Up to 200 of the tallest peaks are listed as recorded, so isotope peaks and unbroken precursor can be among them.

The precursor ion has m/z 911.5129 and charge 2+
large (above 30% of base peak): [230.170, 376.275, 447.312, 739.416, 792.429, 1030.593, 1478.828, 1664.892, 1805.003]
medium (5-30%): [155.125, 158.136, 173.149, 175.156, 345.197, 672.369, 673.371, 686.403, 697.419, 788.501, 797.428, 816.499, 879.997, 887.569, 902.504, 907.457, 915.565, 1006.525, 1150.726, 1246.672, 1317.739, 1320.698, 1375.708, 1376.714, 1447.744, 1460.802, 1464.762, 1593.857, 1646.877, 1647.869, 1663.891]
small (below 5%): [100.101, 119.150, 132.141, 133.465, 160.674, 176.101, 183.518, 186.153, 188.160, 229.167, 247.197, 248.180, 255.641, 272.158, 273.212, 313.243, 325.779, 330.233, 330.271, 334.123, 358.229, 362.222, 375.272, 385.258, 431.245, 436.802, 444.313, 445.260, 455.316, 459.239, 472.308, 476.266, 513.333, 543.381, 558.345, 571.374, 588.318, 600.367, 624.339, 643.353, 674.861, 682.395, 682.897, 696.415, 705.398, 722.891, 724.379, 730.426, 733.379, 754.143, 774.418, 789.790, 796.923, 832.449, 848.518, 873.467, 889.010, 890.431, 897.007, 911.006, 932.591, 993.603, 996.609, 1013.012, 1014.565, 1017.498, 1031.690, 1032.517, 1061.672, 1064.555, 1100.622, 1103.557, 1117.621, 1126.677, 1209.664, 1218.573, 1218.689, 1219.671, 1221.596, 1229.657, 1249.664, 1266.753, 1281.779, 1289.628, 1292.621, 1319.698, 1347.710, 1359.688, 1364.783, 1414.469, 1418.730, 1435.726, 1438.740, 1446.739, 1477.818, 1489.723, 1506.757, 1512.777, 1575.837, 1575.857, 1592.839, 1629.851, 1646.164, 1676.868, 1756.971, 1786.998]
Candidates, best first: {"[+229.1629]-DNK[+229.1629]VDSEEAK[+229.1629]": 0.99}
PTMs: a TMT 6/10/11-plex tag on the N-terminus, a TMT 6/10/11-plex tag on K3 and a TMT 6/10/11-plex tag on K10
Chemical formula: C69[13C]12H135N16[15N]3O27
Monoisotopic mass: 1821.0088 Da
Share of listed intensity explained: 44%
Backbone bonds with an ion: 9 of 9
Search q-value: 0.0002
Protein: Membrane-associated protein TcaA (tcaA, Q99RS0)
Protein's organism: Staphylococcus aureus
Observed mass: 1821.011 Da
Order not shown by the fragments: none
Labelled peaks:
376.28	y1
447.31	y2
705.40	y4
792.43	y5
907.46	y6
1006.53	y7
682.40	y8^2
1477.82	y9
739.42	y9^2
345.20	b1
459.24	b2
816.50	b3
915.57	b4
1030.59	b5
1117.62	b6
1246.67	b7
1375.71	b8
1446.74	b9
558.35	y3-H2O
774.42	y5-H2O
890.43	y6-NH3
1460.80	y9-NH3
431.25	a2
788.50	a3
887.57	a4
1347.71	a8
902.50	parent-H2O^2
571.37	internal-NK[+229.1629]V
686.40	internal-NK[+229.1629]VD
230.17	cleaved tag
1376.71	b8 M+1

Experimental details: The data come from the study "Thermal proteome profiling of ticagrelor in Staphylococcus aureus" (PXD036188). Sample from Staphylococcus aureus. Conditions of this sample: tmt mix: ticagrelor doses and temperatures (2D thermal proteome profiling). Cleaved with trypsin. MS used: Q Exactive.